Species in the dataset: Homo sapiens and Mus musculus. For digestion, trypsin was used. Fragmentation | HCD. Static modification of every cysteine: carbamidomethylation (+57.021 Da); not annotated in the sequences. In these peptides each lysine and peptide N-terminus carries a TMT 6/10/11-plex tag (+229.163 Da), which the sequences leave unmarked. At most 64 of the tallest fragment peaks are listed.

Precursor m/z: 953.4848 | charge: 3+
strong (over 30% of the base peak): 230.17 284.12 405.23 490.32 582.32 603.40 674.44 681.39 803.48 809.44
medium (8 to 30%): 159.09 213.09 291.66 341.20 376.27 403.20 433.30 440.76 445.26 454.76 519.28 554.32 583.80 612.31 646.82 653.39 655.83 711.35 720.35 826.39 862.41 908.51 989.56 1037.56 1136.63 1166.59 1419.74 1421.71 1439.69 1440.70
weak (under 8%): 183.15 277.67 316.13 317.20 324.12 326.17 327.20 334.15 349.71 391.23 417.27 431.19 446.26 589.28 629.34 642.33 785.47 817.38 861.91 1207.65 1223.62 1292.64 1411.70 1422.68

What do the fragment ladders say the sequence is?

The neutral mass calculated from the precursor m/z 953.4848 and charge 3+ is 2857.433 Da.

Reading the y ions from the C-terminus, with water plus a proton (19.018) as the start:
y1 376.27: +357.25 = K(+229.16)
y2 433.30: +57.03 = G
y3 490.32: +57.02 = G
y4 603.40: +113.08 = L/I
y5 674.44: +71.04 = A
y6 803.48: +129.04 = E
y7 989.56: +186.08 = W
y8 1136.63: +147.07 = F
y ion 1419.74: +283.11 = a gap (residues unknown)
Step from the last y ion to MH+: 1438.70 = a gap (residues unknown)

b ions, from the N-terminus, starting at a proton (1.007):
b1 317.20: +316.19 = S with the terminal +229.16
b2 445.26: +128.06 = Q
b3 582.32: +137.06 = H
b4 681.39: +99.07 = V
b5 809.44: +128.05 = Q
b6 908.51: +99.07 = V
b7 1037.56: +129.05 = E
b8 1166.59: +129.03 = E
b9 1223.62: +57.03 = G
b11 1439.69: +216.07 = perhaps D + T, or E + S (order unknown)

These steps get as far as SQHVQVEEG[gap 216.07][gap 283.11]FWEALGGK, leaving the gaps open. Each L may be isoleucine.

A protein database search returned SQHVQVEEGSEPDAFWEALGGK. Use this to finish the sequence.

- SE: calculated 216.075, observed 216.07
- PDA: calculated 283.117, observed 283.11
Peptide mass: 2857.429 Da (calculated).

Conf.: very high
Ions assigned:
mz,ion
159.09,imm. W
213.09,PD internal
230.17,whole tag
284.12,PDA internal
291.66,b3²⁺
316.13,WE internal
317.20,b1
327.20,VQV internal
334.15,FW internal
341.20,b4²⁺
376.27,y1
405.23,b5²⁺
417.27,a2
431.19,PDAF internal
433.30,y2
445.26,b2
454.76,b6²⁺
490.32,y3
519.28,b7²⁺
554.32,a3
582.32,b3
583.80,b8²⁺
603.40,y4
612.31,b9²⁺
646.82,b10-H2O²⁺
653.39,a4
655.83,b10²⁺
674.44,y5
681.39,b4
711.35,b11-H2O²⁺
720.35,b11²⁺
785.47,y6-H2O
803.48,y6
809.44,b5
826.39,b13²⁺
861.91,b14²⁺
862.41,b14²⁺ 13C
908.51,b6
989.56,y7
1037.56,b7
1136.63,y8
1166.59,b8
1223.62,b9
1292.64,b10-H2O
1411.70,a11
1419.74,y11
1439.69,b11
1440.70,b11 13C